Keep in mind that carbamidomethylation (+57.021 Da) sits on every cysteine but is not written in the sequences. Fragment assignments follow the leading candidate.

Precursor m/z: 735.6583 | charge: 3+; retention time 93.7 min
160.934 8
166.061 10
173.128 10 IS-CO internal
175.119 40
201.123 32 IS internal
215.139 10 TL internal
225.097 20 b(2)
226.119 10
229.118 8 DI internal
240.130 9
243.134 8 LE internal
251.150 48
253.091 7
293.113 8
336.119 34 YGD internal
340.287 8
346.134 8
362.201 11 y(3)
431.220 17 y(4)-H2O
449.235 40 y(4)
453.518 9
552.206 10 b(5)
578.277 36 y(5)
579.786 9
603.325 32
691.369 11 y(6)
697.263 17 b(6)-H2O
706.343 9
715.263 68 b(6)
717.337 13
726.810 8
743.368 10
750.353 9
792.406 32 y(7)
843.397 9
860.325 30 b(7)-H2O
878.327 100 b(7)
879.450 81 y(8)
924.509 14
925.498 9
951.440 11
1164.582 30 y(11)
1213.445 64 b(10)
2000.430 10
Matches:
1. HSPDDYYYGDISTLESSQK | high, 99%
PTMs: none; Calculated monoisotopic mass: 2203.9546 Da; Error: -0.7 ppm; Share of listed intensity explained: 68%; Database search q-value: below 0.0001; Species: Mus musculus; Precursor neutral mass: 2203.953 Da

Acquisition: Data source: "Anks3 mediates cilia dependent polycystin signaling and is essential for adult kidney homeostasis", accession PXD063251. The analysed material came from Mus musculus. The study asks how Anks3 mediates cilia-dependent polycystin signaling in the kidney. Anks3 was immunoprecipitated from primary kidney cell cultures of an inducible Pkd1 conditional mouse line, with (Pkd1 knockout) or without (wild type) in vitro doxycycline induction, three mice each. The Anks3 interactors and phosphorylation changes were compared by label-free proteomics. The sample: strain: Pkd1 flox/flox; Pax8rtTA; TetOCre; material: primary kidney cell culture; extract: anti-Anks3 immunoprecipitate, 75 kDa gel band. For digestion, trypsin was used. Source instrument: Q Exactive Plus.